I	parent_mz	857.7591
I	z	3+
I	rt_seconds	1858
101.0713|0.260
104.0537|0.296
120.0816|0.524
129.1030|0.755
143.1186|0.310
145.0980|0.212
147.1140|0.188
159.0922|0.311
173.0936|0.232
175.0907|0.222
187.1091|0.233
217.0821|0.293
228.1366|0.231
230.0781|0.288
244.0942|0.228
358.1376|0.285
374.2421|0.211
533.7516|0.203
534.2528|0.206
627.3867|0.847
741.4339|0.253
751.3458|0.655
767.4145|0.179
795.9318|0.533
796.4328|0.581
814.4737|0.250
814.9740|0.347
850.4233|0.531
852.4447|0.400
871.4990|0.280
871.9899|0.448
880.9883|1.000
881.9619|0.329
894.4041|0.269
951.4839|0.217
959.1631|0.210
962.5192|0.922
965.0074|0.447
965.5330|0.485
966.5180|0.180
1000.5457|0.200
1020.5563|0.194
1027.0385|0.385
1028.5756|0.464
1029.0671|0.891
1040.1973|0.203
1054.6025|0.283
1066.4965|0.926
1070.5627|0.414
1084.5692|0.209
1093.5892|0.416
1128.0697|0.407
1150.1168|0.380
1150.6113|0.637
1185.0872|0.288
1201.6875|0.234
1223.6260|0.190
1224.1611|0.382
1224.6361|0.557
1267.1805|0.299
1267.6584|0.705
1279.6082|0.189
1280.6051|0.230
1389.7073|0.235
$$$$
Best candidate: MANDSEYGLGGAVWTKDINRAFR (90%)
Precursor mass error: +8.5 ppm | Matched intensity: 28% | Bond coverage: 8 of 22 | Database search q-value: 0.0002 | Source protein: Aldehyde dehydrogenase B (DEACI_0771, A0A8S0WW96) | Position in protein: 407-429 | Measured neutral mass: 2570.255 Da
Peak identities: 880.9883 -> y16^2; 962.5192 -> y17^2; 796.4328 -> y14^2 M+1; 795.9318 -> y14^2; 120.0816 -> imm F; 871.9899 -> y16-H2O^2; 1070.5627 -> y19^2; 1128.0697 -> y20^2; 1027.0385 -> y18^2; 159.0922 -> imm W; 104.0537 -> imm M; 1185.0872 -> y21^2; 228.1366 -> int. GLG; 175.0907 -> a2; 767.4145 -> y13^2
Probably co-isolated: ATFKDGMVTDVGGINDQSFNEGAWNGLQKFGQKNPGVQVK [z=5] - 147.1140 -> y1; 173.0936 -> b2; 374.2421 -> y3; 627.3867 -> y6; 741.4339 -> y7; 751.3458 -> b7; 1054.6025 -> y10; 1066.4965 -> b10; 1279.6082 -> b13

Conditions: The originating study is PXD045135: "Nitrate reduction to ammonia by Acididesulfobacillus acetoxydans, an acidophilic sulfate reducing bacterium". Material from Acididesulfobacillus acetoxydans was analysed. Sample details: strain: DSM 29876; material: cells; medium: anoxic basal medium with glycerol and yeast extract; time: mid-exponential phase; treatment: sulfate as electron acceptor (20 mM sulfate). Digestion enzyme: trypsin. Spectra from Orbitrap Exploris 480, fragmentation method HCD.